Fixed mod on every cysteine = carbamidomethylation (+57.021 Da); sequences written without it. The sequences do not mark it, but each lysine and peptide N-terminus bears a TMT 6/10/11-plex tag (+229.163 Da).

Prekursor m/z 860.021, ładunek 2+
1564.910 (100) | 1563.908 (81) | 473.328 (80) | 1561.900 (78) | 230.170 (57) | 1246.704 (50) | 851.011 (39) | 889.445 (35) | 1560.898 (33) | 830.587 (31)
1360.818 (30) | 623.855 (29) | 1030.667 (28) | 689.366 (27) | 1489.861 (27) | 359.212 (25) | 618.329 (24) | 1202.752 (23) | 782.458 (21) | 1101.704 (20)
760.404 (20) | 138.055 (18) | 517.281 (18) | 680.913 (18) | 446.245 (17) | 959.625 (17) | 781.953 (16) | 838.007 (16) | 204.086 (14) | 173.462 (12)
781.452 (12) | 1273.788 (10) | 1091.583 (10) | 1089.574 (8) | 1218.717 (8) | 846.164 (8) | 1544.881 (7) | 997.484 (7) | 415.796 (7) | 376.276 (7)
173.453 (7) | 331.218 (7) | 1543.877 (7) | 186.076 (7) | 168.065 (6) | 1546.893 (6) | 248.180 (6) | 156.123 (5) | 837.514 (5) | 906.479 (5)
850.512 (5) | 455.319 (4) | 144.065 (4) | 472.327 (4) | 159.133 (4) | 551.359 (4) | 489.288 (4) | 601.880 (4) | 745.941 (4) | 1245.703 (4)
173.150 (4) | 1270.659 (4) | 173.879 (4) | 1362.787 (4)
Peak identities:
ion	m/z
y1 +K	376.276
y2 +P	473.328
y3 +K	830.587
y4 +E	959.625
y5 +A	1030.667
y6 +A	1101.704
y6++	551.359
y7 +T	1202.752
y7++	601.880
y8 +A	1273.788
y9 +S	1360.818
y9++	680.913
b1 +E	359.212
b2 +S	446.245
b3 +A	517.281
b4 +T	618.329
b5 +A	689.366
b6 +A	760.404
b7 +E	889.445
b8 +K	1246.704
b8++	623.855
y2-H2O	455.319
a1	331.218
a3	489.288
a8	1218.717
precursor-H2O++	851.011
tag ion	230.170
Likeliest peptide: ESATAAEKPK - near certain, 99%
PTMs: only the fixed ones
Theoretical neutral mass: 1718.0183 Da
Explained intensity: 53%
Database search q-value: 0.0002
Source protein: Isoform 3 of Hexokinase-1 (HK1, P19367-3)
Protein's organism: Homo sapiens
Order not shown by the fragments: none

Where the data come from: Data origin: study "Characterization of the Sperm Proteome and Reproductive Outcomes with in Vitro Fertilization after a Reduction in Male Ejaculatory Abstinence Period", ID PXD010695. Source species: Homo sapiens. Sample conditions: material: sperm from semen; clinical group: normal. Protein digestion was performed with trypsin. Spectra were recorded on Orbitrap Fusion using HCD fragmentation.